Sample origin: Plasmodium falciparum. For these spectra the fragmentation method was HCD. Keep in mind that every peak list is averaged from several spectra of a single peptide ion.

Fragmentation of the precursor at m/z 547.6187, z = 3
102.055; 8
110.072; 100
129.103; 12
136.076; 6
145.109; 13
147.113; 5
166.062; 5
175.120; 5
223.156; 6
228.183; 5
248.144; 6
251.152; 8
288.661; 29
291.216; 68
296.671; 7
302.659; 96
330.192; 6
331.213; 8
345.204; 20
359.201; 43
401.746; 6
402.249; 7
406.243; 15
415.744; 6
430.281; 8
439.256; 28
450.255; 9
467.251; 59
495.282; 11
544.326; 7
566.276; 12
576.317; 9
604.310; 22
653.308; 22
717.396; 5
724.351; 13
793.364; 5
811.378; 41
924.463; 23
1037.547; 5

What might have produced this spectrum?
[+144.1021]-ANHHLISASC[+57.0215]DK[+144.1021]
Confidence in the match: secure

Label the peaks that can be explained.
291.216 (y1), 406.243 (y2), 566.276 (y3), 653.308 (y4), 724.351 (y5), 811.378 (y6), 924.463 (y7), 1037.547 (y8), 330.192 (b2), 467.251 (b3), 604.310 (b4), 302.659 (b4++), 717.396 (b5), 359.201 (b5++), 415.744 (b6++), 793.364 (y6-H2O), 450.255 (b7-H2O++), 439.256 (a3), 576.317 (a4), 223.156 (internal HL-CO), 251.152 (internal HL), 110.072 (immonium H), 145.109 (whole tag)

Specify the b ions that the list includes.
b2, b3, b4, b5 and b6.

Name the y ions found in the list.
y1, y2, y3, y4, y5, y6, y7 and y8.

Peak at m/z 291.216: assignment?
That's y1 at m/z 291.216, in other words the last residue (K), charge 1+.